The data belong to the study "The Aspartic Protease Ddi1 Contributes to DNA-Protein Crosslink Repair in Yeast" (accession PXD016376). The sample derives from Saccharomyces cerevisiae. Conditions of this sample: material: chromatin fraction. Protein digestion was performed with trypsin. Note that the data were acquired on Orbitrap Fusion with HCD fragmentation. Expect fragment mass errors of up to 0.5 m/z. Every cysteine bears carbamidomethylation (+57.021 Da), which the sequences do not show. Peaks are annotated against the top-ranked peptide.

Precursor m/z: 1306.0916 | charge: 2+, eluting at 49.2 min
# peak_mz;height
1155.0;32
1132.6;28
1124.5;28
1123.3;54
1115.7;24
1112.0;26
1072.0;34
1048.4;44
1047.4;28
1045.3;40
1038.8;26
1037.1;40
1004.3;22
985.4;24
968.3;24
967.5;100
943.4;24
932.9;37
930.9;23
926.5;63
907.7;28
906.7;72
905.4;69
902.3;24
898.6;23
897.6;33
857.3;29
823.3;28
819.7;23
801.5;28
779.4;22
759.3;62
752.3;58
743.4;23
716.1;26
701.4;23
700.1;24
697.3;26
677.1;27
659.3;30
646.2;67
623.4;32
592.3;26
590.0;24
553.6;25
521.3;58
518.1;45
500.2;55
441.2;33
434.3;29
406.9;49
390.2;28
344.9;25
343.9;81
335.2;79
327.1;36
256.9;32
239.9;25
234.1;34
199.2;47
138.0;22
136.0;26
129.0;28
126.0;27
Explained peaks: 234.1 [y2]; 335.2 [y3]; 434.3 [y4]; 521.3 [y5]; 592.3 [y6]; 752.3 [y7]; 823.3 [y8]; 967.5 [y10]; 701.4 [y14 2+]; 1047.4 [y20 2+]; 1112.0 [y21 2+]; 1155.0 [y22 2+]; 390.2 [b3]; 518.1 [b4]; 646.2 [b5]; 759.3 [b6]; 1123.3 [b9]; 129.0 [y1-H2O]; 500.2 [b4-H2O]; 943.4 [b8-NH3]; 136.0 [imm. Y]; 968.3 [y10 M+1]; 1124.5 [b9 M+1]
Likeliest peptide: [Acetyl]-MESQQLSNYSPISHGSACASVTSK (confidence 0.99)
Modifications: acetylation on the N-terminus; Molecular formula: C107H171N31O41S2; Mass error: -0.1 ppm; Matched intensity: 41%; Bond coverage: 15 of 23